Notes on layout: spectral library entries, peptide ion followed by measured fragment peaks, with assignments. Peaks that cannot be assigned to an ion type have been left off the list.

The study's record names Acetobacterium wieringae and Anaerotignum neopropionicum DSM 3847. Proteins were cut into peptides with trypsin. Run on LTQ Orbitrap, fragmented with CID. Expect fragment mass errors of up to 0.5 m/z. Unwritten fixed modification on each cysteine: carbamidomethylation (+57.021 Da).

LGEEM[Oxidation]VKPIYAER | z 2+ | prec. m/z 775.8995
976.6, 5 [y8 iso1]
975.6, 15 [y8]
877.6, 10 [y7 iso1]
876.6, 42 [y7]
803.3, 4 [b7]
749.4, 22 [y6 iso1]
748.3, 100 [y6]
719.5, 8 [y12++]
675.2, 9 [b6]
626.4, 17 [y10++]
562.1, 13 [y9++]
538.3, 8 [y4]
Confidence: confident

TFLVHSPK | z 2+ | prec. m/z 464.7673
681.4, 33 [y6 iso1]
680.4, 92 [y6]
568.5, 10 [y5 iso1]
567.4, 92 [y5]
455.8, 35 [precursor-H2O++]
450.3, 10 [y4-H2O]
340.9, 21 [y6++]
331.3, 36 [y3]
249.1, 37 [b2]
221.1, 100 [a2]
Confidence: probable

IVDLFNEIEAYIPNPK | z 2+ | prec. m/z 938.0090
1434.6, 8 [y12]
1420.4, 100 [b12]
1308.5, 10 [b11 iso1]
1307.4, 77 [b11]
1290.5, 6 [b11-NH3]
1287.5, 13 [y11]
1173.5, 5 [y10]
1144.4, 13 [b10]
1126.4, 5 [b10-H2O]
1073.5, 6 [b9]
1044.7, 7 [y9]
814.5, 3 [b7-NH3]
802.5, 12 [y7]
731.4, 15 [y6]
685.2, 3 [b6-NH3]
588.5, 4 [b5]
568.5, 40 [y5]
455.2, 43 [y4]
Confidence: probable